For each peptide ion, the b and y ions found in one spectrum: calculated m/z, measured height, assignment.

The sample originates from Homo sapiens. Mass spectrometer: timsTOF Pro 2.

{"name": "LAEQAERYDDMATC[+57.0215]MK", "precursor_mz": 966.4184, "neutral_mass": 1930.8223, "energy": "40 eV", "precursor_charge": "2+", "mass": [610.269,798.410,741.309,438.184,1076.501,1191.528,856.336], "RelativeIntensity": [100,90,80,75,42,42,19], "ann": ["y5","b7","y6","y3","b9","b10","y7"]}

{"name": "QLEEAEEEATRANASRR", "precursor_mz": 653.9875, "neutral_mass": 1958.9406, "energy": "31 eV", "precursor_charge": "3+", "mass": [730.864,695.345,795.385,859.906,566.302,418.252,893.422,916.448,242.150,500.235,630.824,700.315,371.193,571.272], "RelativeIntensity": [100,68,56,56,44,32,28,26,26,23,23,23,13,13], "ann": ["y13++","y12++","y14++","y15++","y10++","y3","b16++","y16++","b2","b4","y11++","b6","b3","b5"]}

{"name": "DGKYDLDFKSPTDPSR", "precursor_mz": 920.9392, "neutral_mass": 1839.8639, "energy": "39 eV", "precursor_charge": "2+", "mass": [672.331,887.458,359.204,579.241,954.420,692.325,1482.675,1034.526,759.363,807.352,1149.553], "RelativeIntensity": [100,91,88,81,81,70,60,58,45,27,14], "ann": ["y6","y8","y3","b5","b8","b6","b13","y9","y7","b7","y10"]}